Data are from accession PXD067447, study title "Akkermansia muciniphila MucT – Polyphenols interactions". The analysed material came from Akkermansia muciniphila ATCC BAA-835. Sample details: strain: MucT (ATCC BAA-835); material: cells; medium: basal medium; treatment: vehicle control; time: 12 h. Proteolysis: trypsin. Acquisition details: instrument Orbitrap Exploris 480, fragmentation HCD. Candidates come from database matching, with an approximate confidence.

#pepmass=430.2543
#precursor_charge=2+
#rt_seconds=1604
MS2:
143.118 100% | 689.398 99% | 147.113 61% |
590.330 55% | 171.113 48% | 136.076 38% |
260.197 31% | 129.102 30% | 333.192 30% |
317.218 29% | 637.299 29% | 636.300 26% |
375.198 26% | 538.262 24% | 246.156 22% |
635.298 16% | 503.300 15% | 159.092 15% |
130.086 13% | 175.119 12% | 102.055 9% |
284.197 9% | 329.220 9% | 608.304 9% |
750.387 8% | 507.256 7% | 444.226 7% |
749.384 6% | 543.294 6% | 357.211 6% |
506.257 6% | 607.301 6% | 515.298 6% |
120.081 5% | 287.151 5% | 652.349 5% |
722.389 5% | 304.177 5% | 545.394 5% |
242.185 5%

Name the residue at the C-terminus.
K (lysine).

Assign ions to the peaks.
147.113 y1 +K, 333.192 y2 +W, 503.300 y4 +GL, 590.330 y5 +S, 689.398 y6 +V, 171.113 b2 +AV, 357.211 b4 +VS, 129.102 y1-H2O, 130.086 y1-NH3, 143.118 a2, 242.185 a3, 329.220 a4, 444.226 int. SGLW, 159.092 immonium W

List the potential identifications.
AVVSGLWK
ID confidence: confident
Not ruled out: nothing close
Likely interfering peptide: FRMAELYEAR, 3+, precursor 429.22. Ions: 175.119 y1, 246.156 y2, 304.177 b2, 375.198 y3, 506.257 b4, 538.262 y4, 635.298 b5